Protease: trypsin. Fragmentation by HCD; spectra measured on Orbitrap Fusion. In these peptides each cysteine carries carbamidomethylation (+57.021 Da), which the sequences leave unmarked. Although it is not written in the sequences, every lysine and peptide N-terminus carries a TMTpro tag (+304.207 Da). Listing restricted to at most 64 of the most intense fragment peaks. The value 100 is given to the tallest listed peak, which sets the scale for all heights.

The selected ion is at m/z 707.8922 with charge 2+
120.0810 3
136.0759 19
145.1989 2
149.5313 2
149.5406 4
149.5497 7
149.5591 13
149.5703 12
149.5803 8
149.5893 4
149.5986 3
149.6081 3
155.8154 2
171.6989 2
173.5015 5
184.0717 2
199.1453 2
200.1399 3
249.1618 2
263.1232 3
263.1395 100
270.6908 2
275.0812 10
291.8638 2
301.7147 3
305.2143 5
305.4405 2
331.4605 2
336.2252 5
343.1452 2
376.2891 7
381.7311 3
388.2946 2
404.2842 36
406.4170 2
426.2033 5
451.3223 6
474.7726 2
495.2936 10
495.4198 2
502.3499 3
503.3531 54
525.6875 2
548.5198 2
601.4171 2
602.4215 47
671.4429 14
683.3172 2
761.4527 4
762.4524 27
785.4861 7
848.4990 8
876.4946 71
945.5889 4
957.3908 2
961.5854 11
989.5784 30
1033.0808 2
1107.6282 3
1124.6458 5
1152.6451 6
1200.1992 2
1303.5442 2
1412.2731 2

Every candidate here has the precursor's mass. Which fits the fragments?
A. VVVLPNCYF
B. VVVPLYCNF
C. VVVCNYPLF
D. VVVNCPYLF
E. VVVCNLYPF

E, that is, VVVCNLYPF. In terms of matched b and y ions, the counts are 3 for A, 3 for B, 5 for C, 4 for D and 9 for E.

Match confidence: 0.99
Fragment ions:
263.1395,y2
426.2033,y3
404.2842,b1
503.3531,b2
602.4215,b3
762.4524,b4
876.4946,b5
989.5784,b6
1152.6451,b7
376.2891,a1
848.4990,a5
961.5854,a6
1124.6458,a7
199.1453,internal-VV
275.0812,internal-CN
120.0810,imm. F
136.0759,imm. Y
305.2143,tag ion